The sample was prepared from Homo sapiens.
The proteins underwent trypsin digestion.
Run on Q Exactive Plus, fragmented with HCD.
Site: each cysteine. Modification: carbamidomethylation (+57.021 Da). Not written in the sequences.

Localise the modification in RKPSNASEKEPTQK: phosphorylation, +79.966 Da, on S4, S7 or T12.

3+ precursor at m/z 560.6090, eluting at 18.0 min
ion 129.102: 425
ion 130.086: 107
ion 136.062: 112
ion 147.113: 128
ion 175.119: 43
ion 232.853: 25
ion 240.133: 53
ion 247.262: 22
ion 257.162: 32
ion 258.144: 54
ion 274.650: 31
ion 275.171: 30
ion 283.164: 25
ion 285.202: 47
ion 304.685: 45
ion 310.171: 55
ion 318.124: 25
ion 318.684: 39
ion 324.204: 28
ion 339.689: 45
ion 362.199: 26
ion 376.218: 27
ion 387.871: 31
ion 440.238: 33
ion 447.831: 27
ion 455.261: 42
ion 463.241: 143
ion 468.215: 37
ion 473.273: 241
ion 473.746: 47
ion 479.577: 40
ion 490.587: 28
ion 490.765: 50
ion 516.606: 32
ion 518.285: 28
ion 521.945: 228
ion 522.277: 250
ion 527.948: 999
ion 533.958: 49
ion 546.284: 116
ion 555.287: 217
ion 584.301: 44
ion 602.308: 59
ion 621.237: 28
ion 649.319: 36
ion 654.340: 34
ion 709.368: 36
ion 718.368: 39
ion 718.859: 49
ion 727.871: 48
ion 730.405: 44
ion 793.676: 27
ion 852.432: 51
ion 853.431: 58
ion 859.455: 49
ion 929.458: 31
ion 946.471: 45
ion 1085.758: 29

Modified at S4: RKPS(ph)NASEKEPTQK. On the basis of y8 2+ at 473.746 and y8 at 946.471, the site that fits is S4, not S7. What is seen for y4 at 473.273, y5 at 602.308 and y7 at 859.455 fits S4 and does not fit T12.

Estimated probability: 0.99
Peak labels: 129.10 y1-H2O; 130.09 y1-NH3; 147.11 y1; 257.16 y2-H2O; 258.14 y2-NH3; 275.17 y2; 283.16 b5-H3PO4 2+; 285.20 b2; 318.68 b6-H3PO4 2+; 362.20 b7-H3PO4 2+; 376.22 y3; 455.26 y4-H2O; 473.27 y4; 473.75 y8 2+; 490.77 b9-H3PO4 2+; 527.95 p-H3PO4 3+; 555.29 b10-H3PO4 2+; 584.30 y5-H2O; 602.31 y5; 649.32 y12-H3PO4 2+; 654.34 b12-H3PO4 2+; 718.37 b13-H3PO4 2+; 730.41 y6; 852.43 b8-H3PO4; 859.46 y7; 929.46 y8-NH3; 946.47 y8